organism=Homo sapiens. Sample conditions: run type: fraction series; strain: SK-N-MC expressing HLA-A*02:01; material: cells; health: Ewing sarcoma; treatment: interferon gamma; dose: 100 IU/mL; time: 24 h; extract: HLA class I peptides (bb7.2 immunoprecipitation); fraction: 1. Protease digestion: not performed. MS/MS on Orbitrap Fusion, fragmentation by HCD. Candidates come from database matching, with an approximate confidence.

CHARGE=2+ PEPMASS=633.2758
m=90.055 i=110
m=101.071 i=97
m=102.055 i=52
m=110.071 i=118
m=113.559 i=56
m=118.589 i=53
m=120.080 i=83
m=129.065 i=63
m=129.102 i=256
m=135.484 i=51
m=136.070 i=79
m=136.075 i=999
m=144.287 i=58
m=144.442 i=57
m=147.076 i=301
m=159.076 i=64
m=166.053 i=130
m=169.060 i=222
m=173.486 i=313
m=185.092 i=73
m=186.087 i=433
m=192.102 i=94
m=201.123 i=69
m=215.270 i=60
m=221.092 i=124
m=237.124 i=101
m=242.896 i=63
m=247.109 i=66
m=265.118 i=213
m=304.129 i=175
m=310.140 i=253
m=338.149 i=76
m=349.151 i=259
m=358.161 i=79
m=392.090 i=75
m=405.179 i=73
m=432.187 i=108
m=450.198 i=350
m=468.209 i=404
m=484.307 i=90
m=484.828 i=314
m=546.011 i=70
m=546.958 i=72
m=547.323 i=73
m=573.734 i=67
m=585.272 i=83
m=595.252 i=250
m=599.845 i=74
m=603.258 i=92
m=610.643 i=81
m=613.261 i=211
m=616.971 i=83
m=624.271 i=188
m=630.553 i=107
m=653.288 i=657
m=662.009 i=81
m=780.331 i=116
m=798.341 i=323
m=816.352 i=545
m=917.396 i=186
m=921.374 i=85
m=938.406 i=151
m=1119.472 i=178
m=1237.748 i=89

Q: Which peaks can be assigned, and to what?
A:
ion	m/z
y1	90.055
y2	147.076
y3	310.140
y5	468.209
y7	653.288
y8	816.352
y9	917.396
b2	186.087
b3	349.151
b4	450.198
b5	613.261
b7	798.341
b10	1119.472
y2-H2O	129.065
b2-NH3	169.060
b4-H2O	432.187
b5-H2O	595.252
b7-H2O	780.331
b9-H2O	938.406
precursor-H2O++	624.271
int. GT	159.076
int. YG	221.092
int. YT-CO	237.124
int. YT-H2O	247.109
int. YT	265.118
immonium Q	101.071
immonium Y	136.075

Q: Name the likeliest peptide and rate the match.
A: GQYTYGQGTYGA, 99%

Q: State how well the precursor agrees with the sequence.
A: The deviation from the calculated m/z of 633.2753 is +0.8 ppm.